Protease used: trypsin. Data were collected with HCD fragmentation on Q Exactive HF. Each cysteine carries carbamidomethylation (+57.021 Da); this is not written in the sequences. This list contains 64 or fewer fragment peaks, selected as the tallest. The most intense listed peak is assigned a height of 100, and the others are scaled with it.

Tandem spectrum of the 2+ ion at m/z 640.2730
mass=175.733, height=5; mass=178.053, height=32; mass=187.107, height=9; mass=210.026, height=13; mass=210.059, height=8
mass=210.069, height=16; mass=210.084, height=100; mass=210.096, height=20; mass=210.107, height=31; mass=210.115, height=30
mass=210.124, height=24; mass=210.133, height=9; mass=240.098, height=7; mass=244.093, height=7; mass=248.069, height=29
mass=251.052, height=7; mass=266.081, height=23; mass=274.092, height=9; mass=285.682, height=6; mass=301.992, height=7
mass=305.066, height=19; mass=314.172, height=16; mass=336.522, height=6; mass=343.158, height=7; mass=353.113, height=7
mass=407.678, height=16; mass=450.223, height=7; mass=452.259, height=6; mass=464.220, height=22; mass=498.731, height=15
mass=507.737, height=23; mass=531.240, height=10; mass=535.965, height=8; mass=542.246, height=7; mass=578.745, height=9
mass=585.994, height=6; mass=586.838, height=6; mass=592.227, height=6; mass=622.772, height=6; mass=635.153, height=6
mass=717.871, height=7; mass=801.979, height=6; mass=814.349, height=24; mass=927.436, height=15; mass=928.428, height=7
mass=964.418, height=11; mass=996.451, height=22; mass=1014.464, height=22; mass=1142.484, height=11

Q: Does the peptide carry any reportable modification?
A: No reportable modification.

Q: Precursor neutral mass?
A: Neutral mass: 1278.531 Da; formula: (m/z − 1.00728) × 2.

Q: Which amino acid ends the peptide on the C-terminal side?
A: It is serine (S).

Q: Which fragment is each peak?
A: y2-H2O (248.07), b6 (814.35), y2 (266.08), b8²⁺ (507.74), b8 (1014.46), b7²⁺ (464.22), b8-H2O (996.45), b6²⁺ (407.68), b8-H2O²⁺ (498.73), b7 (927.44), y9 (1142.48), b9-H2O²⁺ (578.75), y3 (353.11), b5²⁺ (343.16)

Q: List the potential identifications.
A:
1. HFRDEELSCS	very strong

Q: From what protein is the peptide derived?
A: Serine protease inhibitor A3K (Serpina3k, P07759), residues 252 to 261 (shared; other genes: 1).

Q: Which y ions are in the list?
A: y2, y3 and y9.